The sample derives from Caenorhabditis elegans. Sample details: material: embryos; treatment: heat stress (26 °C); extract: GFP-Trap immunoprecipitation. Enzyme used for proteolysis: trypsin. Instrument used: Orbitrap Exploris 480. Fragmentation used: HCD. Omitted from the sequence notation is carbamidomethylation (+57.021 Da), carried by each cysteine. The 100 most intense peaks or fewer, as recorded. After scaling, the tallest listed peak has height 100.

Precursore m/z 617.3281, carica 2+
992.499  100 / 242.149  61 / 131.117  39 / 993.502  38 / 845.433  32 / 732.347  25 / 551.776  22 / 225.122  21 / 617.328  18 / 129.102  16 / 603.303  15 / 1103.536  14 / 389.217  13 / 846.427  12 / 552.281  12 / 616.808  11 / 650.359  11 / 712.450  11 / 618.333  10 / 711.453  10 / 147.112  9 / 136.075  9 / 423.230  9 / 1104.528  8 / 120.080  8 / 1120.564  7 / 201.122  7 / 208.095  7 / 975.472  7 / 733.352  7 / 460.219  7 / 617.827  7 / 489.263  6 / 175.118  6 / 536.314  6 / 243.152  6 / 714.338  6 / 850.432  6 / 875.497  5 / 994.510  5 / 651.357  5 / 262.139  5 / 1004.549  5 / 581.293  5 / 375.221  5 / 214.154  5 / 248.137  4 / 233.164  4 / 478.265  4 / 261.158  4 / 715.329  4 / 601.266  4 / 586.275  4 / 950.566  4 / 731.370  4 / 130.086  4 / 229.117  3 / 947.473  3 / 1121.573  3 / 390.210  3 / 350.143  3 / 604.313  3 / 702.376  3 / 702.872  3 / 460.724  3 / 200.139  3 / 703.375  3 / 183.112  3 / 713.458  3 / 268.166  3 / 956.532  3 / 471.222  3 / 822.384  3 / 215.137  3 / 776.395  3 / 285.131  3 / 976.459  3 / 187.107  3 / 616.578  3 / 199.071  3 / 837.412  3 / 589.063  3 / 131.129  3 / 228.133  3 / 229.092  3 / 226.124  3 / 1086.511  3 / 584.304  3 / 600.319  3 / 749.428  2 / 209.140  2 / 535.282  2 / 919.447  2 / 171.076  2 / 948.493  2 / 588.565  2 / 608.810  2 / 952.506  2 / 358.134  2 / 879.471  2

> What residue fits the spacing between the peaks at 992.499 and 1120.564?
Measured gap 128.065 versus residue mass 128.059: a match to glutamine (Q).

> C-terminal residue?
Lysine [K].

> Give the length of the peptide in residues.
Length: 10 residues.

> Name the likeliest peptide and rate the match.
IQFLENNLDK
P(correct): 99%

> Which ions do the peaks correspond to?
120.080 [Imm-F]; 129.102 [y1-18]; 130.086 [y1-17]; 147.112 [y1]; 200.139 [int. NL-28]; 201.122 [int. LD-28]; 214.154 [a2]; 225.122 [b2-17]; 226.124 [b2-17 M+1]; 228.133 [int. NL]; 229.092 [int. NN]; 229.117 [int. LD]; 233.164 [int. FL-28]; 242.149 [b2]; 243.152 [b2 M+1]; 261.158 [int. FL]; 262.139 [y2]; 358.134 [int. ENN]; 375.221 [y3]; 389.217 [b3]; 489.263 [y4]; 551.776 [y9-18^2+]; 552.281 [y9-18^2+ M+1]; 586.275 [y5-17]; 603.303 [y5]; 608.810 [precursor-17^2+]; 617.328 [precursor^2+]; 617.827 [precursor^2+ M+1]; 714.338 [y6-18]; 715.329 [y6-17]; 732.347 [y6]; 733.352 [y6 M+1]; 845.433 [y7]; 975.472 [y8-17]; 992.499 [y8]; 993.502 [y8 M+1]; 994.510 [y8 M+2]; 1103.536 [y9-17]; 1120.564 [y9]; 1121.573 [y9 M+1]

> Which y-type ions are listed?
y1, y2, y3, y4, y5, y6, y7, y8 and y9.

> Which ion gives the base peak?
The peak at m/z 992.499 comes from y8, that is, the last 8 residues (FLENNLDK), charge 1+.